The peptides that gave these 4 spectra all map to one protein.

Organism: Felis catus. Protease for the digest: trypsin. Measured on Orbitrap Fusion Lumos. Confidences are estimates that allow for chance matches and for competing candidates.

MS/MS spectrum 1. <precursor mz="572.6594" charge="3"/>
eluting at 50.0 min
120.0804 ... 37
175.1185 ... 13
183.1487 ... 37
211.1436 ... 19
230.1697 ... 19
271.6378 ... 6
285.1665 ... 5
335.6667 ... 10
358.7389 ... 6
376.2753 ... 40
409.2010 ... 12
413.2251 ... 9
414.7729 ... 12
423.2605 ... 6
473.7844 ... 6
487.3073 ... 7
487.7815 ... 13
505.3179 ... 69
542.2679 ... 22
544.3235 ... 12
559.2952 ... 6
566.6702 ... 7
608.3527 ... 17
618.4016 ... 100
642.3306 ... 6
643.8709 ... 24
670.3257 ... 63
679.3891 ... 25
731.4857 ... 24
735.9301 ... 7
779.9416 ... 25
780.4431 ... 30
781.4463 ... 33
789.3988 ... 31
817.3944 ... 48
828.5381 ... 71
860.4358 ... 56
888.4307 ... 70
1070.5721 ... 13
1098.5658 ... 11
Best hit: RQQEQFAPILEK[TMT6plex]
P(correct): 99%
Other possibilities: none close
Labelled peaks:
120.0804 → immonium F
183.1487 → PI-CO internal
211.1436 → PI internal
230.1697 → intact tag
271.6378 → b4^2+
285.1665 → b2
335.6667 → b5^2+
376.2753 → y1
409.2010 → b6^2+
413.2251 → b3
414.7729 → y5^2+
487.3073 → y2-H2O
505.3179 → y2
542.2679 → b4
618.4016 → y3
642.3306 → a5
670.3257 → b5
731.4857 → y4
789.3988 → a6
817.3944 → b6
828.5381 → y5
860.4358 → a7
888.4307 → b7
1070.5721 → a9
1098.5658 → b9

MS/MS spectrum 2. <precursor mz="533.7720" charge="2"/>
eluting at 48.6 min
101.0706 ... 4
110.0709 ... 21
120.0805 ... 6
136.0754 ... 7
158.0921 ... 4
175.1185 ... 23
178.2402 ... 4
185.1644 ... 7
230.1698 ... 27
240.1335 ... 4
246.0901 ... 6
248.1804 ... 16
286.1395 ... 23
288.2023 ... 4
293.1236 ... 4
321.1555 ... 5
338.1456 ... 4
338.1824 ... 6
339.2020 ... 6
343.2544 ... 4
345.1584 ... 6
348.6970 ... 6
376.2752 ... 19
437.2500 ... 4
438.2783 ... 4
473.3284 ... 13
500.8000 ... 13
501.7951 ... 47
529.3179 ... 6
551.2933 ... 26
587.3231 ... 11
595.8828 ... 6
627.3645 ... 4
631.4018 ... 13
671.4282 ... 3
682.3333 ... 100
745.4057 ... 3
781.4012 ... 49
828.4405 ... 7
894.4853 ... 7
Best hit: GDLVMNVYR
P(correct): 99%
Other possibilities: none close
Labelled peaks:
136.0754 → immonium Y
158.0921 → y1-NH3
175.1185 → y1
246.0901 → MN internal
286.1395 → b3
321.1555 → y2-NH3
338.1824 → y2
345.1584 → VMN internal
437.2500 → y3
551.2933 → y4
682.3333 → y5
781.4012 → y6
894.4853 → y7

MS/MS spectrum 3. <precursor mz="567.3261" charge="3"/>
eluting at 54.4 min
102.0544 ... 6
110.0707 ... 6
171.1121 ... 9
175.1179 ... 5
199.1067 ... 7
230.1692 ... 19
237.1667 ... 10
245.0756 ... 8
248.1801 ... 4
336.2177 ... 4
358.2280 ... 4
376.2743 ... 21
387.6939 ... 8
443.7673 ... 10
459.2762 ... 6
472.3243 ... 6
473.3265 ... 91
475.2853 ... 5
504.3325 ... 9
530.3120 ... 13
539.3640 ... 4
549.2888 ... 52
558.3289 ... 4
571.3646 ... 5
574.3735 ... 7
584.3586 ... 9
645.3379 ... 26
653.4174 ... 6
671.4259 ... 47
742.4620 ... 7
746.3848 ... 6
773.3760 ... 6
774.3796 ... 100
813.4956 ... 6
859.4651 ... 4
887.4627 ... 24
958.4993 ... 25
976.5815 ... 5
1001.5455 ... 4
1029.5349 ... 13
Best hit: [TMT6plex]-AGTAN[Deamidated]ELAAPTPK[TMT6plex]
P(correct): 99%
Other possibilities: none close
Labelled peaks:
102.0544 → immonium E
171.1121 → PT-CO internal
199.1067 → PT internal
230.1692 → intact tag
237.1667 → y2^2+
245.0756 → N[Deamidated]E internal
336.2177 → y4^2+
358.2280 → b2
376.2743 → y1
459.2762 → b3
473.3265 → y2
530.3120 → b4
574.3735 → y3
645.3379 → b5
653.4174 → y4-H2O
671.4259 → y4
742.4620 → y5
746.3848 → a6
774.3796 → b6
813.4956 → y6
859.4651 → a7
887.4627 → b7
958.4993 → b8
1001.5455 → a9
1029.5349 → b9

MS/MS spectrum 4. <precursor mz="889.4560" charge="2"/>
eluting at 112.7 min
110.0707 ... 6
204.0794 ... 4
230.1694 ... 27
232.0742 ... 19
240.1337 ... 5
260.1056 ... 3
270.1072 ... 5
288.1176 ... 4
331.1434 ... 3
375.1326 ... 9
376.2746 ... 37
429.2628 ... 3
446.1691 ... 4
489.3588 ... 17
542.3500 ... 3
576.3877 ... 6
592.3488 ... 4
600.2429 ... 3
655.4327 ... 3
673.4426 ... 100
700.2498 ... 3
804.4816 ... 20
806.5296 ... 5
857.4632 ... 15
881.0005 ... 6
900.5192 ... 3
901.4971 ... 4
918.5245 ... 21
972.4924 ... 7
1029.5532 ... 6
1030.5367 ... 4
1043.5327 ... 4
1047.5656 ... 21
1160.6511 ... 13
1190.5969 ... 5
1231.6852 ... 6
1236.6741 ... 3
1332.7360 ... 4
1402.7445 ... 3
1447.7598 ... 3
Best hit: AC[Carbamidomethyl]VDTALENMPSLK[TMT6plex]
P(correct): 99%
Other possibilities: none close
Labelled peaks:
204.0794 → a2
230.1694 → intact tag
232.0742 → b2
260.1056 → C[Carbamidomethyl]V internal
270.1072 → DTA-H2O internal
288.1176 → DTA internal
331.1434 → b3
375.1326 → C[Carbamidomethyl]VD internal
376.2746 → y1
446.1691 → b4
489.3588 → y2
576.3877 → y3
600.2429 → b6-H2O
655.4327 → y4-H2O
673.4426 → y4
804.4816 → y5
900.5192 → y6-H2O
901.4971 → y6-NH3
918.5245 → y6
1029.5532 → y7-H2O
1030.5367 → y7-NH3
1047.5656 → y7
1160.6511 → y8
1231.6852 → y9
1332.7360 → y10
1447.7598 → y11

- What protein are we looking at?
  Fatty acid synthase (FASN, A0ABI7YDG3).